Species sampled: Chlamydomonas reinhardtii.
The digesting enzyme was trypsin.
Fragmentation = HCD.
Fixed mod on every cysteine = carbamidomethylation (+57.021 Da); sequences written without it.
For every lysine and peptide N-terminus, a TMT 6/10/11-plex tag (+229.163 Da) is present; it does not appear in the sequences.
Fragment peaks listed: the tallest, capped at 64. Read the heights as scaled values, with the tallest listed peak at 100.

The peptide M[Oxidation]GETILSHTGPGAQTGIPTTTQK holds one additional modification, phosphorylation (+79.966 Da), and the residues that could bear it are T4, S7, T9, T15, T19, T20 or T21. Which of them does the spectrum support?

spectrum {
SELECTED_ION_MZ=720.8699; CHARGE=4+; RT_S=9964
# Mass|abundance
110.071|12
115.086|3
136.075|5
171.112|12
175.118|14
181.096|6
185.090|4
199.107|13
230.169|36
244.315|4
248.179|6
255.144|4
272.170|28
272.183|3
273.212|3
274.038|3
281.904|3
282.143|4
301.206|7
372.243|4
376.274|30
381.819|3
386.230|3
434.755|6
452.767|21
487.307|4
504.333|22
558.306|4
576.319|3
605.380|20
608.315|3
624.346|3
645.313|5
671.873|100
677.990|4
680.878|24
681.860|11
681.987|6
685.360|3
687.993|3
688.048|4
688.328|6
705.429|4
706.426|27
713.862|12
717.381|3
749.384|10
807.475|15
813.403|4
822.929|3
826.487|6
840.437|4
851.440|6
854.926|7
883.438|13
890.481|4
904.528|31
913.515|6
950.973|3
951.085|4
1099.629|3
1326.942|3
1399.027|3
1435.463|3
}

The fragment evidence, y6++ at 452.767, y5+ at 807.475 and y6+ at 904.528, agrees with T15 but not with T19. y6++ at 452.767, y4+ at 706.426 and y6+ at 904.528 can be matched with the modification on T15, but not with it on T20. What is seen for b12++ at 713.862, b13++ at 749.384 and b14++ at 813.403 fits T15 and does not fit T9. The modified residue is T15: M[Oxidation]GETILSHTGPGAQT[Phospho]GIPTTTQK.

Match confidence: 99%
What each peak is: whole tag 230.169, y6+ 904.528, y1+ 376.274, y4+ 706.426, y2+ 504.333, y6++ 452.767, y3+ 605.380, y5+ 807.475, b16-H3PO4++ 883.438, b12++ 713.862, Imm-H 110.071, b13++ 749.384, b15-H3PO4++ 854.926, b7-CH4SO+ 913.515, b6-CH4SO+ 826.487, b6+ 890.481, y2-NH3+ 487.307, b14++ 813.403, b9++ 608.315